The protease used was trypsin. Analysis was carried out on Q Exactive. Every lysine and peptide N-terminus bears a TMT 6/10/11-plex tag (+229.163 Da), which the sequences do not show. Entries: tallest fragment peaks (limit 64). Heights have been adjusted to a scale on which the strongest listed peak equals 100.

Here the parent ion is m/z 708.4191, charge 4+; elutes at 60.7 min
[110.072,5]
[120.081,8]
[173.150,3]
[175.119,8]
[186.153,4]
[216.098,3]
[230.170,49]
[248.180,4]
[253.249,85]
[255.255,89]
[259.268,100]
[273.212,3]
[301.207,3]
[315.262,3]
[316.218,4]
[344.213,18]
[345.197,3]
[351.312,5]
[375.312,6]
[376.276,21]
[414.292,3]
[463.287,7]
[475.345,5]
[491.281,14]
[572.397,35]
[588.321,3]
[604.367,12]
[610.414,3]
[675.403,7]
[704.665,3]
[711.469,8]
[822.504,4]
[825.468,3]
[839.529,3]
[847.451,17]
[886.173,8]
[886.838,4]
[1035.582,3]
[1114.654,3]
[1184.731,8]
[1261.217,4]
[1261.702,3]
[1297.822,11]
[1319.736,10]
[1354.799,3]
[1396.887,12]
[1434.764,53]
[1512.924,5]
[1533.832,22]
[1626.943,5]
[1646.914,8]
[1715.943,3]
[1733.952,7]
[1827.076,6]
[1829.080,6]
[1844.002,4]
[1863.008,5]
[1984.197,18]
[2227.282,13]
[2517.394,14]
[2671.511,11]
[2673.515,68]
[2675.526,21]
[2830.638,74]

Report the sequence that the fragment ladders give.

The precursor is at m/z 708.4191, its charge is 4+, and its neutral mass is 2829.647 Da.

In the y series, reading runs from the C-terminus and begins at water plus a proton (19.018):
y1 376.276: +357.258 = K(+229.16)
y2 475.345: +99.069 = V
y3 572.397: +97.052 = P
y ion 1184.731: +612.334 = residues left unassigned
y ion 1297.822: +113.091 = L/I
y ion 1396.887: +99.065 = V
y ion 1626.943: +230.056 = a gap consistent with D + D
y ion 1984.197: +357.254 = K(+229.16)
y ion 2227.282: +243.085 = possibly D + Q, or E + N, or G + W (order not shown)
Step from the final y ion to the whole peptide (MH+): 603.37 = residues left unassigned

b series, read from the N-terminus, starting from a proton (1.007):
b1 344.213: +343.206 = N with the terminal +229.16
b2 491.281: +147.068 = F
b3 604.367: +113.086 = L/I
b4 675.403: +71.036 = A
b6 847.451: +172.048 = possibly D + G (order not shown)
b8 1319.736: +472.285 = possibly D + K(+229.16) (order not shown)
b9 1434.764: +115.028 = a gap consistent with D
b10 1533.832: +99.068 = V
b11 1646.914: +113.082 = L/I
b12 1733.952: +87.038 = S

Between the cleavages of b 1319.736 and y 1626.943, by the precursor mass: 115.02 = D
Between the cleavages of b 1733.952 and y 572.397, by the precursor mass: 525.31 = residues left unassigned

The steps fix NFLA<172.048>KD<115.028>VLS<525.31>PVK, where a mass stands for residues that they leave open. L is written for L/I.

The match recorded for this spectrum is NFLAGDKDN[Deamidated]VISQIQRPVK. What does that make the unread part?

- GD: calculated 172.048, observed 172.048
- N[Deamidated]: calculated 115.027, observed 115.028
- QIQR: calculated 525.302, observed 525.31
Calculated mass 2829.632 Da; observed 2829.647 Da.

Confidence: 99%
Ions assigned: 376.276 (y1+), 475.345 (y2+), 572.397 (y3+), 1184.731 (y8+), 1297.822 (y9+), 1396.887 (y10+), 1626.943 (y12+), 1984.197 (y13+), 2227.282 (y16+), 344.213 (b1+), 491.281 (b2+), 604.367 (b3+), 675.403 (b4+), 847.451 (b6+), 1319.736 (b8+), 1434.764 (b9+), 1533.832 (b10+), 1646.914 (b11+), 1733.952 (b12+), 711.469 (y4-NH3+), 839.529 (y5-NH3+), 1715.943 (b12-H2O+), 1844.002 (b13-H2O+), 316.218 (a1+), 463.287 (a2+), 2830.638 (precursor+), 588.321 (int(DKD)), 120.081 (Imm-F), 230.170 (whole tag)